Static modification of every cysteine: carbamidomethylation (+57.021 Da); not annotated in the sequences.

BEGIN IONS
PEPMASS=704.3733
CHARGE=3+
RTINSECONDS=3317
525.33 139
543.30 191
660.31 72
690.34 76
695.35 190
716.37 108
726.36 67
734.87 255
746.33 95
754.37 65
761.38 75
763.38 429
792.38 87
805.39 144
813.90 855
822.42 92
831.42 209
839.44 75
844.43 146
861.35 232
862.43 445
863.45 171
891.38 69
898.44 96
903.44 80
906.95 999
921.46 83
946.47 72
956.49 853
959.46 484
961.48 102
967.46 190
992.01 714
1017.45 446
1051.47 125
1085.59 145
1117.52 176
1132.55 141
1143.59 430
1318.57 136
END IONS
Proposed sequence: KAVSVTGPNGDFVQGEPRPR [99%]
Elemental formula: C91H147N29O29
Calculated mass: 2110.0919 Da
Precursor error: +2.9 ppm
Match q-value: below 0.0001
Residues the ladder does not order: P8-D11, F12-V13, Q14-E16, P17-R20
Marked peaks:
525.33	y4
543.30	y9(2+)
726.36	y13-17(2+)
734.87	y13(2+)
754.37	y14-18(2+)
763.38	y14(2+)
805.39	y15-17(2+)
813.90	y15(2+)
822.42	y7-17
839.44	y7
863.45	y16(2+)
898.44	y17-17(2+)
906.95	y17(2+)
956.49	y18(2+)
992.01	y19(2+)
1085.59	y9

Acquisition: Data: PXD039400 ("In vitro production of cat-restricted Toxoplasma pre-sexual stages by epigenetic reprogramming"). Organisms in this study: Homo sapiens and Toxoplasma gondii RH. Sample details: strain: RH AP2XII-1 mAID / AP2XI-2 mAID; material: infected human foreskin fibroblast cells; genotype: AP2XII-1 and AP2XI-2 conditional double knockdown (auxin-inducible degron); treatment: indole-3-acetic acid (AP2 depletion); time: 48 h; medium: DMEM with 10% fetal bovine serum. Proteolysis: trypsin. Instrument of acquisition: Q Exactive HF.